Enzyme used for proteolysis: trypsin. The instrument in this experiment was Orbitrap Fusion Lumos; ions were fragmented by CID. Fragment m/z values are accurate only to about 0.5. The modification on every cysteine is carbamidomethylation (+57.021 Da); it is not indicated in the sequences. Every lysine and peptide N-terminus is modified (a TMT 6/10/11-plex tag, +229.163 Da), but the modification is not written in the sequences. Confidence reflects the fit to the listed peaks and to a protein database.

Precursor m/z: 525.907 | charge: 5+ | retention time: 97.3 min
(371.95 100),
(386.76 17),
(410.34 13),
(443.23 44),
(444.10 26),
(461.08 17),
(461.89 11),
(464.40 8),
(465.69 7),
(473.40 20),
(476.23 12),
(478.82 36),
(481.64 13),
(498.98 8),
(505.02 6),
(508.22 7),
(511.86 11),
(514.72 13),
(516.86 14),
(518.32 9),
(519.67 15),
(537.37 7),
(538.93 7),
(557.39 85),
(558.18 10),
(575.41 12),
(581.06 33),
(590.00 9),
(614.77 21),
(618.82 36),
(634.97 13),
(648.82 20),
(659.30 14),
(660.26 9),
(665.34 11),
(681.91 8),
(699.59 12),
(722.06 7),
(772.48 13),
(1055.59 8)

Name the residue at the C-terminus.
Lysine, written K.

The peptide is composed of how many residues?
It has 19 residues.

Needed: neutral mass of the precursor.
2624.499 Da [(m/z − 1.00728) × 5].

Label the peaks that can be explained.
- 557.39: y6^2 or y11^3
- 443.23: b7^2
- 618.82: y13^3
- 478.82: b8^2
- 581.06: y12^3
- 473.40: y2 or b3
- 648.82: b11^2
- 659.30: b5
- 772.48: b6
- 699.59: b12^2
- 1055.59: b9
- 722.06: y9^2

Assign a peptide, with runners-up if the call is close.
DAGEGLLAVQITDPEGKPK (confidence 99%)

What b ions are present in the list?
b5, b6, b7, b8, b9, b11 and b12.

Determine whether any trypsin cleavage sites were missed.
Zero.

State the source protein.
Filamin-A (FLNA, P21333), residues 1574 to 1592.

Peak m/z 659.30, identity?
Ion b5 is the peak at m/z 659.30: the first 5 residues (DAGEG), charge 1+.